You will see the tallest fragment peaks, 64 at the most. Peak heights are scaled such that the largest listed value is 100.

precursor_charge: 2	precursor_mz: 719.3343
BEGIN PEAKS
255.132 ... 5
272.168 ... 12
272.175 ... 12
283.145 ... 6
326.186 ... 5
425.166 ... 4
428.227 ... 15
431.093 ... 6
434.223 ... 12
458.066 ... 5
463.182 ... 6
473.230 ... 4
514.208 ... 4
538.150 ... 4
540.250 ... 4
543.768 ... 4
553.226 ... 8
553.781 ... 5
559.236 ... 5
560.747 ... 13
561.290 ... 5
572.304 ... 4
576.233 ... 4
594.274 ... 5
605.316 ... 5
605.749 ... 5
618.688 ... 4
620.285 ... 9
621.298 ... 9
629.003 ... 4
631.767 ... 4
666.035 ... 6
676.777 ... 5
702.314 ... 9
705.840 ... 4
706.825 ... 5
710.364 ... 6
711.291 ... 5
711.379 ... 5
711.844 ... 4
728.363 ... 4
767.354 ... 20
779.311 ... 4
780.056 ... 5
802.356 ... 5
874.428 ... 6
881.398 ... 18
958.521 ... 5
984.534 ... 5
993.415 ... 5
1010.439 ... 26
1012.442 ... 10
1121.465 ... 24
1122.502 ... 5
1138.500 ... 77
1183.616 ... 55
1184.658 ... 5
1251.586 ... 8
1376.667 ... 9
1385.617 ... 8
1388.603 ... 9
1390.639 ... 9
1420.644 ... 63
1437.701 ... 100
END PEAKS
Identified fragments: y4+ = 434.223, y6+ = 620.285, y7+ = 767.354, y8+ = 881.398, y9+ = 1010.439, y10+ = 1138.500, y11+ = 1251.586, b3+ = 428.227, y9-NH3+ = 993.415, y10-NH3+ = 1121.465, y10-H2O++ = 560.747, a2+ = 272.175, int(FGEE) = 463.182
Top hit: WIQENFGEEASK
Assignment confidence: high
Mods: none; Chemical formula: C64H92N16O22; Calculated mass: 1436.6572 Da; Explained intensity: 33%; Cleavages seen: 7 of 11; Order not fixed by the main ion series: G7-E8, E9-K12

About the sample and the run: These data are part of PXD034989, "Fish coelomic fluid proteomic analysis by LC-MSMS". The digesting enzyme was trypsin. The measurements were made on timsTOF Pro.